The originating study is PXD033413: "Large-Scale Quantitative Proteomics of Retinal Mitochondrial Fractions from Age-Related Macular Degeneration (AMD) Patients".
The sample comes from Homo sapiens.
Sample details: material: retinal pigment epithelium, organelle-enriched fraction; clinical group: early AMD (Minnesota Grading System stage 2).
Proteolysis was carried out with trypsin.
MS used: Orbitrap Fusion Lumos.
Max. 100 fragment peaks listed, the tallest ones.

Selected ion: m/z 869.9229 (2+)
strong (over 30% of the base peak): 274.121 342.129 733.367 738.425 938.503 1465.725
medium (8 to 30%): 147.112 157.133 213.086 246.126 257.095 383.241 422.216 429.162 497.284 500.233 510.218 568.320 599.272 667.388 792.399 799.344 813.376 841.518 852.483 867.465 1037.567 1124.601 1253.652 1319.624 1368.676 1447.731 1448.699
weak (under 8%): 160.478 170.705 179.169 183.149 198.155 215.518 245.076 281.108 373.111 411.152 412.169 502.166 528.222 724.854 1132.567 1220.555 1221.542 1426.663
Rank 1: IC(+57.02)PDESVAEAVANHVK
ID confidence: 99%
Modified residues: carbamidomethylation on C2; Formula: C73H119N21O26S; Monoisotopic mass: 1737.8356 Da; Precursor mass error: -2.5 ppm; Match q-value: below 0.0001; Protein: Interphotoreceptor matrix proteoglycan 2 (IMPG2, Q9BZV3); Measured neutral mass: 1737.831 Da; Order taken from the database: H14-V15
Identified fragments: y1 = 147.11, y3 = 383.24, y4 = 497.28, y5 = 568.32, y6 = 667.39, y7 = 738.43, y8 = 867.47, y9 = 938.50, y10 = 1037.57, y11 = 1124.60, y12 = 1253.65, y13 = 1368.68, y14 = 1465.73, y14^2+ = 733.37, y15^2+ = 813.38, b2 = 274.12, y14-18 = 1447.73, y14-17 = 1448.70, y14-17^2+ = 724.85, a2 = 246.13, int(PD) = 213.09, int(DE) = 245.08, int(PDE) = 342.13, int(VANH) = 422.22, int(PDES) = 429.16